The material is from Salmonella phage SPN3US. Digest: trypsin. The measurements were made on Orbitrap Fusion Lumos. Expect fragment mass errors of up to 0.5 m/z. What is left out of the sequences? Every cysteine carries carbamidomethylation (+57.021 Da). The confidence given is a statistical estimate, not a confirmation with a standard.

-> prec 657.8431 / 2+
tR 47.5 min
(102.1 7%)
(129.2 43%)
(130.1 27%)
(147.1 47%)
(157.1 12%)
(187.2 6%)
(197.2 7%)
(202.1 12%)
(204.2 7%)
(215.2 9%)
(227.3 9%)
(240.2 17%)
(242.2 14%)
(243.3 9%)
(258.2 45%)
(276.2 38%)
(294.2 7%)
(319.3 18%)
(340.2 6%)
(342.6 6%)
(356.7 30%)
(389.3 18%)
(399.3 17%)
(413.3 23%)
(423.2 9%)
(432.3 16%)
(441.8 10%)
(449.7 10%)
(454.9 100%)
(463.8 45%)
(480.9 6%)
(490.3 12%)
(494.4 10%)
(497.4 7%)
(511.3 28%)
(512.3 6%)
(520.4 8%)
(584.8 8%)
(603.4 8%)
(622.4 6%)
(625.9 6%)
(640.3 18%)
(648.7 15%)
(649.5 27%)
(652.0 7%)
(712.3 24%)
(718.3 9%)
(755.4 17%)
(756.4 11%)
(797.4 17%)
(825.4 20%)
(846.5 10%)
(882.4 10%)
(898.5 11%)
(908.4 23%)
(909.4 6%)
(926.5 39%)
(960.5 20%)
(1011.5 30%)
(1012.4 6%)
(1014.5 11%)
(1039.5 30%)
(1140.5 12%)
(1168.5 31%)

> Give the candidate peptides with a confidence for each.
RHEAW[Dioxidation]ITLEK [90%]

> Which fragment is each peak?
y(1) at 147.1, y(2) at 276.2, y(3) at 389.3, y(4) at 490.3, y(5) at 603.4, b(2) at 294.2, b(3) at 423.2, b(4) at 494.4, b(5) at 712.3, b(5)²⁺ at 356.7, b(6) at 825.4, b(6)²⁺ at 413.3, b(7) at 926.5, b(7)²⁺ at 463.8, b(8) at 1039.5, b(8)²⁺ at 520.4, b(9) at 1168.5, b(9)²⁺ at 584.8, y(2)-H2O at 258.2, b(7)-H2O at 908.4, a(1) at 129.2, a(6) at 797.4, a(7) at 898.5, y(8)²⁺ or b(8)-H2O²⁺ at 511.3, y(9)-H2O or a(9) at 1140.5, prec-H2O²⁺ at 648.7

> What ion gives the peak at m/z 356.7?
That peak, m/z 356.7, is b(5)²⁺: the first 5 residues (RHEAW), charge 2+.